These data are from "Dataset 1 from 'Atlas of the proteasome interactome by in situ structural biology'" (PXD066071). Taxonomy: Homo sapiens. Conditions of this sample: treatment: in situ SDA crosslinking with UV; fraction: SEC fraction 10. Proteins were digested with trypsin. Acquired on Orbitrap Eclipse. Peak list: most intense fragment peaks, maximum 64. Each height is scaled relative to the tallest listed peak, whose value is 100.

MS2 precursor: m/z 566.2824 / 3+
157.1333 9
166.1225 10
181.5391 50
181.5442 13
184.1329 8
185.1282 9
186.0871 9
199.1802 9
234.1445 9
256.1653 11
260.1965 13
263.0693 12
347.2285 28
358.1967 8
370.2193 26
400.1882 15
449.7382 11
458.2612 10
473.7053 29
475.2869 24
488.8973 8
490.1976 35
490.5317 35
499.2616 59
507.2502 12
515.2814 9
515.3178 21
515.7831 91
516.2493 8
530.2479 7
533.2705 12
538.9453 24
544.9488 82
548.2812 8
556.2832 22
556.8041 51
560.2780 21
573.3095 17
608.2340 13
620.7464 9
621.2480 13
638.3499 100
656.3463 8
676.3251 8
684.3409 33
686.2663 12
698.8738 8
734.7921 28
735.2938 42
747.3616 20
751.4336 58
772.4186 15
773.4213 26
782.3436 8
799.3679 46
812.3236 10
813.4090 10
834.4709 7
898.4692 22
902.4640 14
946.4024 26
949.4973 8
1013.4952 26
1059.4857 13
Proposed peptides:
* RNVEGQDM(+15.99)LYQSLK: secure
Modified residues: oxidation on M8
Elemental formula: C71H117N21O25S
Intensity explained: 52%
Cleavages seen: 10 of 13
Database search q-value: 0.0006
Observed mass: 1695.825 Da
Ion assignments:
157.1333 9 unassigned
166.1225 10 unassigned
181.5391 50 unassigned
181.5442 13 unassigned
184.1329 8 unassigned
185.1282 9 unassigned
186.0871 9 internal GQ
199.1802 9 unassigned
234.1445 9 unassigned
256.1653 11 unassigned
260.1965 13 y2
263.0693 12 internal DM(+15.99)
347.2285 28 y3
358.1967 8 unassigned
370.2193 26 b3
400.1882 15 b7++
449.7382 11 y7++
458.2612 10 y4-NH3
473.7053 29 b8++
475.2869 24 y4
488.8973 8 unassigned
490.1976 35 unassigned
490.5317 35 unassigned
499.2616 59 b4
507.2502 12 y8++
515.2814 9 unassigned
515.3178 21 unassigned
515.7831 91 unassigned
516.2493 8 unassigned
530.2479 7 b9++
533.2705 12 unassigned
538.9453 24 unassigned
544.9488 82 p-CH4SO+++
548.2812 8 unassigned
556.2832 22 b5
556.8041 51 unassigned
560.2780 21 p-H2O+++
573.3095 17 unassigned
608.2340 13 unassigned
620.7464 9 unassigned
621.2480 13 unassigned
638.3499 100 y5
656.3463 8 a6
676.3251 8 unassigned
684.3409 33 b6
686.2663 12 unassigned
698.8738 8 unassigned
734.7921 28 unassigned
735.2938 42 unassigned
747.3616 20 unassigned
751.4336 58 y6
772.4186 15 unassigned
773.4213 26 unassigned
782.3436 8 b7-NH3
799.3679 46 b7
812.3236 10 unassigned
813.4090 10 unassigned
834.4709 7 y7-CH4SO
898.4692 22 y7
902.4640 14 unassigned
946.4024 26 b8
949.4973 8 y8-CH4SO
1013.4952 26 y8
1059.4857 13 b9